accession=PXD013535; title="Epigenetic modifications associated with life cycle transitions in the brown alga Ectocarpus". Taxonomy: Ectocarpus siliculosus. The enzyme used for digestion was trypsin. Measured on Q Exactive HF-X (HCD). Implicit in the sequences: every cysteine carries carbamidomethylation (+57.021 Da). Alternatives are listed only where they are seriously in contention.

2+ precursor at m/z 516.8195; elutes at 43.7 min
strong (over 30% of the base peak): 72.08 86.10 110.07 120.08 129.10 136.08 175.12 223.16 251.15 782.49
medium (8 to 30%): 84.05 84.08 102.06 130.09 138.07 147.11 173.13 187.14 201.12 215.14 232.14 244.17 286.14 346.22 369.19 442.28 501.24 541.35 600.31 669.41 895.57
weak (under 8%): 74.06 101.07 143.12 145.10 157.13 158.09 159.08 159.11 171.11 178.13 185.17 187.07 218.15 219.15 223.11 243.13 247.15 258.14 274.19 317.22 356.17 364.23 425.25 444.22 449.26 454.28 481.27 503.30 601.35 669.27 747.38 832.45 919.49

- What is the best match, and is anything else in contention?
  HIIQVPLGR (confidence 99%)

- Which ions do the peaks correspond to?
  y1+ +R = 175.12; y2+ +G = 232.14; y4+ +PL = 442.28; y5+ +V = 541.35; y6+ +Q = 669.41; y7+ +I = 782.49; y8+ +I = 895.57; b2+ +HI = 251.15; b3+ +I = 364.23; y1-NH3+ = 158.09; y4-NH3+ = 425.25; b3-H2O+ = 346.22; a2+ = 223.16; int LG-CO = 143.12; int LG = 171.11; imm V = 72.08; imm Q-NH3 = 84.05; imm L/I = 86.10; imm Q = 101.07; imm H = 110.07
Probably mixed in: ADVFVGPDGR, charge 2, m/z 516.76; its peaks: b2+ = 187.07; b3+ = 286.14; y4+ = 444.22; y5+ = 501.24; y6+ = 600.31; y7+ = 747.38